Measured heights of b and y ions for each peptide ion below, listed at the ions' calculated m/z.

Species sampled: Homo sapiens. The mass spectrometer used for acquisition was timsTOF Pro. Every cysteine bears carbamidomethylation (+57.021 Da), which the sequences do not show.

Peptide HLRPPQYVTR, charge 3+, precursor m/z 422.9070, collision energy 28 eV
1) 252.656; 329 b4^2
2) 276.167; 156 y2
3) 301.182; 254 b5^2
4) 365.211; 670 b6^2
5) 375.235; 341 y3
6) 382.208; 566 y6^2
7) 407.251; 519 b3
8) 430.735; 289 y7^2
9) 446.743; 531 b7^2
10) 504.304; 289 b4
11) 508.785; 306 y8^2
12) 538.298; 485 y4
13) 565.327; 999 y9^2
14) 666.357; 173 y5
15) 729.415; 243 b6
16) 763.410; 219 y6
17) 860.462; 254 y7
18) 892.479; 341 b7

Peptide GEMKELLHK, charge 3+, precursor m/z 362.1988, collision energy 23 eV
1) 284.172; 990 y2
2) 320.195; 108 y5^2
3) 384.242; 477 y6^2
4) 397.256; 828 y3
5) 446.207; 99 b4
6) 449.763; 468 y7^2
7) 510.340; 522 y4
8) 575.249; 297 b5
9) 639.382; 999 y5
10) 688.333; 459 b6
11) 767.477; 342 y6

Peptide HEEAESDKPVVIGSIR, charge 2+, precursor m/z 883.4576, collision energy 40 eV
1) 267.109; 706 b2
2) 396.151; 825 b3
3) 432.257; 304 y4
4) 467.188; 999 b4
5) 545.341; 217 y5
6) 596.231; 456 b5
7) 644.409; 760 y6
8) 683.263; 250 b6
9) 743.477; 380 y7
10) 798.290; 554 b7
11) 840.530; 673 y8
12) 926.385; 402 b8
13) 968.625; 608 y9
14) 1023.438; 109 b9
15) 1083.652; 402 y10
16) 1170.684; 250 y11
17) 1221.575; 271 b11
18) 1370.764; 348 y13
19) 1478.712; 413 b14
20) 1499.806; 250 y14

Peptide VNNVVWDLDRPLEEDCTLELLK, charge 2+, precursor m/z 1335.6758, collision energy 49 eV
1) 260.197; 396 y2
2) 373.281; 460 y3
3) 427.230; 380 b4
4) 502.324; 999 y4
5) 526.298; 999 b5
6) 615.408; 650 y5
7) 716.455; 380 y6
8) 827.405; 349 b7
9) 1120.555; 476 y9

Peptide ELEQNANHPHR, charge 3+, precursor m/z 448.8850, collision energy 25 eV
1) 273.648; 999 y4^2
2) 312.178; 247 y2
3) 409.231; 954 y3
4) 487.239; 696 y8^2
5) 546.290; 225 y4
6) 608.302; 651 y10^2
7) 660.332; 112 y5
8) 731.370; 258 y6

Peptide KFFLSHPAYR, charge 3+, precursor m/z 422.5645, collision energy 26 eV
1) 253.640; 195 y4^2
2) 322.169; 184 y5^2
3) 338.182; 106 y2
4) 365.685; 146 y6^2
5) 409.219; 279 y3
6) 422.227; 97 y7^2
7) 423.239; 122 b3
8) 495.761; 211 y8^2
9) 506.272; 999 y4
10) 569.296; 87 y9^2
11) 623.355; 68 b5
12) 643.331; 125 y5
13) 730.363; 320 y6
14) 760.414; 54 b6
15) 843.447; 81 y7
16) 990.516; 160 y8